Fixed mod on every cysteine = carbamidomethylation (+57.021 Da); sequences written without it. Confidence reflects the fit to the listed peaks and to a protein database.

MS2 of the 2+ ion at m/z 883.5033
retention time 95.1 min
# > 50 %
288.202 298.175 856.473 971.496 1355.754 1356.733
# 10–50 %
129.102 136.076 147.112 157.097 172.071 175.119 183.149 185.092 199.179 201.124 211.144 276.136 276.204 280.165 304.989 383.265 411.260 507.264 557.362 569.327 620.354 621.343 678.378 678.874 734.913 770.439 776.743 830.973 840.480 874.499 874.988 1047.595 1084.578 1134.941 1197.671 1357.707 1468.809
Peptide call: SPLLGTLLDHVLFNAR
Estimated probability: 99%
Not ruled out: nothing close
Modifications: none
Calculated mass: 1764.9887 Da
Precursor error: +1.9 ppm
Matched intensity: 65%
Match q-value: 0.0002
Order not fixed by the main ion series: S1-P2, G5-T6, F13-A15
Ion assignments: 157.097 (a2) | 175.119 (y1) | 183.149 (int(PL-28)) | 185.092 (b2) | 211.144 (int(PL)) | 280.165 (b3-18) | 298.175 (b3) | 383.265 (a4) | 411.260 (b4) | 507.264 (y4) | 569.327 (b6) | 620.354 (y5) | 678.378 (y12(2+)) | 678.874 (y12(2+) 13C) | 734.913 (y13(2+)) | 830.973 (y15-18(2+)) | 856.473 (y7) | 874.499 (parent-18(2+)) | 874.988 (parent-17(2+)) | 971.496 (y8) | 1047.595 (b10) | 1084.578 (y9) | 1197.671 (y10) | 1355.754 (y12) | 1468.809 (y13)

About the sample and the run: Peptides were produced with trypsin as the protease. Mass spectrometer Q Exactive HF-X, fragmentation HCD.